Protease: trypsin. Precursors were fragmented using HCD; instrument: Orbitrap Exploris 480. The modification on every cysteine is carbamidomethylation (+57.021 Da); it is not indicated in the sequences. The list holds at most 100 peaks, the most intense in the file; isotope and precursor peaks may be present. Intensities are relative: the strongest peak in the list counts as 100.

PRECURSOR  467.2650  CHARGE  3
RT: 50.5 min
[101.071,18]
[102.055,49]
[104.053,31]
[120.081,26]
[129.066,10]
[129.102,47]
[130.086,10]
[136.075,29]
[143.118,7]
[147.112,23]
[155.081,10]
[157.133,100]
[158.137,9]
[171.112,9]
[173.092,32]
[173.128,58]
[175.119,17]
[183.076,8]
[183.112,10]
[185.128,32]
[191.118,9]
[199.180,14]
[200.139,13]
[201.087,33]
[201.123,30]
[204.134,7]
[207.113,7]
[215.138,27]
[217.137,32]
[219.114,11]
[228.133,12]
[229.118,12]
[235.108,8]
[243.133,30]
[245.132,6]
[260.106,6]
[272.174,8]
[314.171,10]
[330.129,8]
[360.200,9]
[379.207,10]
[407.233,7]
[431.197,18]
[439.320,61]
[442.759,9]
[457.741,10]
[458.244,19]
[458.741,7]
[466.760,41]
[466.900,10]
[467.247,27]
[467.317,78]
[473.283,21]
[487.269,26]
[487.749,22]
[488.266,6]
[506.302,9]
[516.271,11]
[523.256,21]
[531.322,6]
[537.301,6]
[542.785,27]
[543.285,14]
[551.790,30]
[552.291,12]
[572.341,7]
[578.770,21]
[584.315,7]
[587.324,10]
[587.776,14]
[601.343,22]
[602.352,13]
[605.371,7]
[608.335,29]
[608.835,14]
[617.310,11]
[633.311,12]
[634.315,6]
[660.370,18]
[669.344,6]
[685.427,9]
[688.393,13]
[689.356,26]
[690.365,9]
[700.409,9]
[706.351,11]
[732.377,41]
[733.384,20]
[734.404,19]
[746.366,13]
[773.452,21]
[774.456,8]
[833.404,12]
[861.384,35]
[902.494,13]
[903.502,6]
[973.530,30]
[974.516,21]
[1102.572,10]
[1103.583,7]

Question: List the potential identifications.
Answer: ALIEAELEQQKK, probability 99%

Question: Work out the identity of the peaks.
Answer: 101.07 is imm. Q, 102.06 is imm. E, 129.10 is y1-H2O, 130.09 is y1-NH3, 147.11 is y1, 157.13 is a2, 158.14 is a2 13C, 185.13 is b2, 314.17 is internal-IEA, 330.13 is internal-EAE, 487.27 is y8^2, 531.32 is y4, 542.79 is y9-H2O^2, 543.29 is y9-H2O^2 13C, 551.79 is y9^2, 552.29 is y9^2 13C, 608.34 is y10^2, 608.84 is y10^2 13C, 660.37 is y5, 773.45 is y6, 774.46 is y6 13C, 902.49 is y7, 903.50 is y7 13C, 973.53 is y8, 1102.57 is y9, 1103.58 is y9 13C
Likely co-fragmented peptide: GAVEAIDETHGFR (3+), giving 129.07 is b2, 175.12 is y1, 228.13 is b3, 379.21 is y3, 516.27 is y4, 861.38 is y7